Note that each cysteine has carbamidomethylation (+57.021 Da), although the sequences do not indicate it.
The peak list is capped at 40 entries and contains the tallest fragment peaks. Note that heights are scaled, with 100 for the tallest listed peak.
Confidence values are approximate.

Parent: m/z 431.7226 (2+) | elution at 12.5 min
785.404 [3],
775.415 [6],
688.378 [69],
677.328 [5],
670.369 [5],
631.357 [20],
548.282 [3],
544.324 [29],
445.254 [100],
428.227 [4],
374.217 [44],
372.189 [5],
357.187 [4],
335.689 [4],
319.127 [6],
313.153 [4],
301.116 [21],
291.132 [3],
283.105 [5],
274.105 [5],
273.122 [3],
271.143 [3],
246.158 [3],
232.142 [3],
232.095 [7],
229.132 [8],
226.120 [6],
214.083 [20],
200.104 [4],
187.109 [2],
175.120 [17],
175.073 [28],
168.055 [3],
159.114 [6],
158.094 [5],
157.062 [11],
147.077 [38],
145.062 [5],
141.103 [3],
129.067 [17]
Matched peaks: y1 +R 175.120 | y2 +A 246.158 | y4 +GA 374.217 | y5 +A 445.254 | y6 +V 544.324 | y7 +S 631.357 | y8 +G 688.378 | y9 +S 775.415 | b2 +SS 175.073 | b3 +G 232.095 | b4 +S 319.127 | y1-NH3 158.094 | y2-NH3 229.132 | y4-NH3 357.187 | y5-NH3 428.227 | y8-H2O 670.369 | y8-H2O++ 335.689 | b2-H2O 157.062 | b3-H2O 214.083 | b4-H2O 301.116 | a2 147.077 | a4 291.132 | internal AG 129.067 | internal SG 145.062 | internal SV-CO 159.114 | internal SV 187.109 | internal AGA 200.104 | internal AGAA 271.143
Likeliest peptide: SSGSVAGAAR
Conf.: 0.99
Mods: none
Chemical formula: C33H59N13O14
Theoretical neutral mass: 861.4304 Da
Share of listed intensity explained: 91%
Cleavages seen: 8 of 9
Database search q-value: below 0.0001
From protein: non-specific protein-tyrosine kinase (LOC113495033, A0A7E5VM51)
Taxon: Trichoplusia ni

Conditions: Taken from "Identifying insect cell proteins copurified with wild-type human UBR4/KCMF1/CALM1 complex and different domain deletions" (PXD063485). The biological material was derived from Trichoplusia ni. Experimental condition: strain: High Five cells; material: purified recombinant human UBR4/KCMF1/CALM1 complex with copurified insect proteins; extract: HisTrap affinity and size-exclusion purification. Digestion enzyme: trypsin. Acquisition: HCD on Orbitrap Exploris 480.